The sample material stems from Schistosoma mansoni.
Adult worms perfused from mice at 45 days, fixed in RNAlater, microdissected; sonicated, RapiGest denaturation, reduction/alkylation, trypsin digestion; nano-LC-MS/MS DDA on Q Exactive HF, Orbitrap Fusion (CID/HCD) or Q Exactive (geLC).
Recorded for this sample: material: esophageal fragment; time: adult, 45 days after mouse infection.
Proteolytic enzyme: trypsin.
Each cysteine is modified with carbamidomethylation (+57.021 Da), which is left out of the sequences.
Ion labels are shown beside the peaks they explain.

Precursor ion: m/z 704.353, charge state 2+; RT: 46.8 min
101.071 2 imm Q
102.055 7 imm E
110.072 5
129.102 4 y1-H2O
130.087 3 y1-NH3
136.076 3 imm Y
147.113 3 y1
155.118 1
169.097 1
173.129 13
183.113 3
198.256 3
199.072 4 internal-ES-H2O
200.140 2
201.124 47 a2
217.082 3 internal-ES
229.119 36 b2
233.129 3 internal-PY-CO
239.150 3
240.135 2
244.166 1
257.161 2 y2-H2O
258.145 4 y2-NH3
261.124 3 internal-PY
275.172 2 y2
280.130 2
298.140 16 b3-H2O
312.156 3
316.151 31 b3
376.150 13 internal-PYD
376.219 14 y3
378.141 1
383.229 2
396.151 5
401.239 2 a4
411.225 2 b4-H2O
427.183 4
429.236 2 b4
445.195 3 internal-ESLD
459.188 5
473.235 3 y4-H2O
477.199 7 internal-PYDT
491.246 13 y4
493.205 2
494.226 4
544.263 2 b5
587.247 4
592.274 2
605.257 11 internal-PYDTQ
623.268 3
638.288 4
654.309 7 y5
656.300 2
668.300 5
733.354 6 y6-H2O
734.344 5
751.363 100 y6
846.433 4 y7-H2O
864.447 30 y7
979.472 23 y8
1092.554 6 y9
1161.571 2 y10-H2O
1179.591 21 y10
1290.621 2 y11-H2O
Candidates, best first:
1. VESLDLPYDTQK, 0.99
Elemental formula: C62H98N14O23
Monoisotopic mass: 1406.6929 Da
Intensity explained: 83%
Cleavages seen: 10 of 11
Protein match: Heterogeneous nuclear ribonucleoprotein,putative (G4LYB8)
Position in protein: 160-171
Taxon: Schistosoma mansoni
Neutral mass: 1406.691 Da